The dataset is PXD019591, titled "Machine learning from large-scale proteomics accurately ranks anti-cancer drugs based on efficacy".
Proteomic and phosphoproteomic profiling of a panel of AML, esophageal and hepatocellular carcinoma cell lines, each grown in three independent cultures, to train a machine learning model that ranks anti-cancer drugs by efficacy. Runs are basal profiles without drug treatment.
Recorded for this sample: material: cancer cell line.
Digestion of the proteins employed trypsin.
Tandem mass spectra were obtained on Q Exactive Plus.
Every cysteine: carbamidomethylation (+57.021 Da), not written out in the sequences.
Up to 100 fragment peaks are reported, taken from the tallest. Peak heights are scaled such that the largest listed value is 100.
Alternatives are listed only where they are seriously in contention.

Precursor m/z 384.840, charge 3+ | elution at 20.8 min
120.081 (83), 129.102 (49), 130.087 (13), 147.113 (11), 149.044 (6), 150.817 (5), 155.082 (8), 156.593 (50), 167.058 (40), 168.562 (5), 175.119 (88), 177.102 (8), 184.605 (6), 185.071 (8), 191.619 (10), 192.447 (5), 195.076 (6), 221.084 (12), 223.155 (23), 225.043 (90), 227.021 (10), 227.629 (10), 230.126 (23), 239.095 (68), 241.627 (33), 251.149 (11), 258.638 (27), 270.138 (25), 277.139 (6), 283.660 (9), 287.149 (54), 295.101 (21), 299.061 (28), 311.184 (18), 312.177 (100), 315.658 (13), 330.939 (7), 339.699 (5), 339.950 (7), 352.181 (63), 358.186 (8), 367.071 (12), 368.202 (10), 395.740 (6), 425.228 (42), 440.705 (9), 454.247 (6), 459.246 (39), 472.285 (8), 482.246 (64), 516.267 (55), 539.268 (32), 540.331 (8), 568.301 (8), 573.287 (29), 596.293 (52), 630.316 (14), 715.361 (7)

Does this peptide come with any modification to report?
Nope.

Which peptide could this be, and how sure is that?
SEEFSNFHR, probability 90%

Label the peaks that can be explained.
175.119 = y1, 312.177 = y2, 156.593 = y2^2, 459.246 = y3, 230.126 = y3^2, 573.287 = y4, 287.149 = y4^2, 120.081 = Imm-F

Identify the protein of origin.
UDP-glucose:glycoprotein glucosyltransferase 1 (UGGT1, Q9NYU2), residues 204 to 212.

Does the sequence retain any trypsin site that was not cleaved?
Missed sites: 0.